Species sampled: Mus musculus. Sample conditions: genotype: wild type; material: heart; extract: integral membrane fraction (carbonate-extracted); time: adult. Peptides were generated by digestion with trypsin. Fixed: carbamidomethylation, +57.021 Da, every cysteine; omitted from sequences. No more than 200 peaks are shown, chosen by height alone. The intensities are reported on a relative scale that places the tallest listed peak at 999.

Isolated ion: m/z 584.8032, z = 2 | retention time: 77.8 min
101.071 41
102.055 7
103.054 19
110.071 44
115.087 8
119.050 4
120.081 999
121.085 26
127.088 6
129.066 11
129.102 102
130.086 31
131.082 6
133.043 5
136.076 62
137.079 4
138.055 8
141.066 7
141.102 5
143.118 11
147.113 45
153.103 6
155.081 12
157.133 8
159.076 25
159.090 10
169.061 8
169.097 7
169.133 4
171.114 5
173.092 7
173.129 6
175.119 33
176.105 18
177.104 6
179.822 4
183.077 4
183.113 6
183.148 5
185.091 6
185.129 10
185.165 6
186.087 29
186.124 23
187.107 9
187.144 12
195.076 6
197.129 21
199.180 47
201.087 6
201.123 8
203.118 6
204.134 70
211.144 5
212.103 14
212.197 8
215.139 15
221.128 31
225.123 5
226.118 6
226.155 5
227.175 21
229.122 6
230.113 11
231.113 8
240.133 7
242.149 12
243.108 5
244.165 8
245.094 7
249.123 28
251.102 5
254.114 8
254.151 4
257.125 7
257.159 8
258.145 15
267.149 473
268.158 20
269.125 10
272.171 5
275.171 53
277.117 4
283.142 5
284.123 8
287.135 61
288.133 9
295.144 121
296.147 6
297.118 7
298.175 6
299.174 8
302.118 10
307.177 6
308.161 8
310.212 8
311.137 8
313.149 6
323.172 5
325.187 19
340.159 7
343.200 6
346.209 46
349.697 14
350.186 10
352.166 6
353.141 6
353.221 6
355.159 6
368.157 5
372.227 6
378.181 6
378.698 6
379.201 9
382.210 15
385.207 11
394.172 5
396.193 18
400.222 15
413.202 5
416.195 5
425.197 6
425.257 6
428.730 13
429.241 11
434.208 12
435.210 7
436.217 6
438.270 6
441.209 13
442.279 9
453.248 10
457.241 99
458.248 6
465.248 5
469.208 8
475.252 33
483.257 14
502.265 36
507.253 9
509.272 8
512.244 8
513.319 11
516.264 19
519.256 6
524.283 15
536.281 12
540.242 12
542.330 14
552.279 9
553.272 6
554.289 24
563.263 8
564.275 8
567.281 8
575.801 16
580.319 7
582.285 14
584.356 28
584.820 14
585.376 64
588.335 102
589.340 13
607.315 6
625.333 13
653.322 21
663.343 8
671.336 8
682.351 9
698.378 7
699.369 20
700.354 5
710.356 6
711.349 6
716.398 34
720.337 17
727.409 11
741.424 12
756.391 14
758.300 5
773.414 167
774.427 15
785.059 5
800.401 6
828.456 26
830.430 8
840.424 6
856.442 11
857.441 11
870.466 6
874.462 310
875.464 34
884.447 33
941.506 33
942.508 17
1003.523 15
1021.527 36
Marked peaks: 120.081 = immonium F; 267.149 = a2; 874.462 = y9; 773.414 = y8; 295.144 = b2; 129.102 = y1-H2O; 588.335 = y6; 457.241 = y5-H2O; 204.134 = y2; 287.135 = internal-TGQ; 275.171 = y3; 346.209 = y4; 147.113 = y1; 101.071 = immonium Q; 502.265 = y10-H2O^2; 1021.527 = y10; 875.464 = y9+i; 716.398 = y7; 475.252 = y5; 221.128 = internal-FT-CO; 130.086 = y1-NH3; 186.087 = internal-GQ; 249.123 = internal-FT; 121.085 = immonium F+i; 159.076 = internal-TG; 186.124 = y2-H2O; 699.369 = y7-NH3; 396.193 = b3; 575.801 = precursor-H2O^2; 1003.523 = y10-H2O; 258.145 = y3-NH3; 400.222 = internal-TGQI; 349.697 = y7-H2O^2; 756.391 = y8-NH3; 428.730 = y9-H2O^2; 589.340 = y6+i; 242.149 = internal-QI; 129.066 = internal-AG; 385.207 = internal-IT(+27.99)AA; 857.441 = y9-NH3; 269.125 = internal-TGQ-H2O; 350.186 = y7-NH3^2; 187.107 = y2-NH3; 563.263 = b5-H2O; 231.113 = internal-FT-H2O; 299.174 = internal-GQI; 257.159 = y3-H2O; 698.378 = y7-H2O; 173.092 = internal-T(+27.99)A-CO; 141.066 = internal-TG-H2O; 201.087 = internal-T(+27.99)A; 131.082 = internal-TG-CO; 458.248 = y5-H2O+i; 296.147 = b2+i; 229.122 = y5-H2O^2; 378.181 = b3-H2O; 378.698 = y8-NH3^2; 183.077 = internal-T(+27.99)A-H2O
Putative peptide: FFTGQIT(+27.99)AAGK [90%]
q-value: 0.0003
Protein: NAD(P) transhydrogenase, mitochondrial (Nnt, Q61941)
Taxon: Mus musculus
Neutral mass: 1167.592 Da